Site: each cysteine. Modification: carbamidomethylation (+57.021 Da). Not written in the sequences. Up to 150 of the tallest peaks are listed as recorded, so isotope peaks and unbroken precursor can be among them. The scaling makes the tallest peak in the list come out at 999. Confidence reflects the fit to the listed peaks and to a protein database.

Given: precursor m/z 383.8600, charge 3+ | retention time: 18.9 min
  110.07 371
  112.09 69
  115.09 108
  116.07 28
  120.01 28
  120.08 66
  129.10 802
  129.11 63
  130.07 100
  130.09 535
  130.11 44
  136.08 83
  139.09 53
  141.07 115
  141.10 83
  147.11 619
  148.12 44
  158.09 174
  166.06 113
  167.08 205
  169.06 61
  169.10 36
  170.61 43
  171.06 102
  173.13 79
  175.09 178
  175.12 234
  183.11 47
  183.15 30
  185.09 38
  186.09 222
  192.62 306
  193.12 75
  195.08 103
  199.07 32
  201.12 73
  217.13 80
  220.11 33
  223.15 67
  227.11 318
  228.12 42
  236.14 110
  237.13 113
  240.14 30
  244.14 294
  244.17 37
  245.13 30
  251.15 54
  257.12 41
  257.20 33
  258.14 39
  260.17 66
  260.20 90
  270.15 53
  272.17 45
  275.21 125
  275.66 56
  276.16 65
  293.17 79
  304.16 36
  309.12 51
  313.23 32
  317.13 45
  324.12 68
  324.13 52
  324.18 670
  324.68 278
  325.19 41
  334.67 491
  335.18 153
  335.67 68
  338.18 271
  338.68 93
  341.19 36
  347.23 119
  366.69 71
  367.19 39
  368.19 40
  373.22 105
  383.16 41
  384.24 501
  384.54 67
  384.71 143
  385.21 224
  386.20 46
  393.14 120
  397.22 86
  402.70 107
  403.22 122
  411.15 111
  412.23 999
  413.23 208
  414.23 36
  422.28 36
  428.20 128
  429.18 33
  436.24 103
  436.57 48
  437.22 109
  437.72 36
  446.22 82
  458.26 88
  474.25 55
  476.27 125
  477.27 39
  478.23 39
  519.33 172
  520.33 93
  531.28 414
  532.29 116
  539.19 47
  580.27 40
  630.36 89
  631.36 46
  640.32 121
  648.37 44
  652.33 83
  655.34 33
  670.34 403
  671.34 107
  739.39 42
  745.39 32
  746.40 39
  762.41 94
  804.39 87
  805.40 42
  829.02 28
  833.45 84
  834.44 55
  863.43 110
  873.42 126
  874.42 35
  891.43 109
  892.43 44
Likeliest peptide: MANANEPFKK - 99%
Chemical formula: C50H80N14O15S
Precursor mass error: -5.8 ppm
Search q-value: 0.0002
Measured neutral mass: 1148.558 Da
Order not shown by the fragments: M1-A2
Peak annotations: immonium F (120.08) | y1-H2O (129.10) | y1-NH3 (130.09) | y1 (147.11) | y1 13C (148.12) | a2 (175.09) | y2-H2O (257.20) | y4++ (260.17) | y2 (275.21) | b3 (317.13) | y3 (422.28) | y8++ (474.25) | y4 (519.33) | y4 13C (520.33) | y5-H2O (630.36) | y5-H2O 13C (631.36) | y5 (648.37) | y6-NH3 (745.39) | y6 (762.41) | y7 (833.45) | y7 13C (834.44)

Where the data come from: Enzymatic digestion was performed using trypsin. The peptide ions were fragmented by HCD; the mass spectrometer was Orbitrap Exploris 480.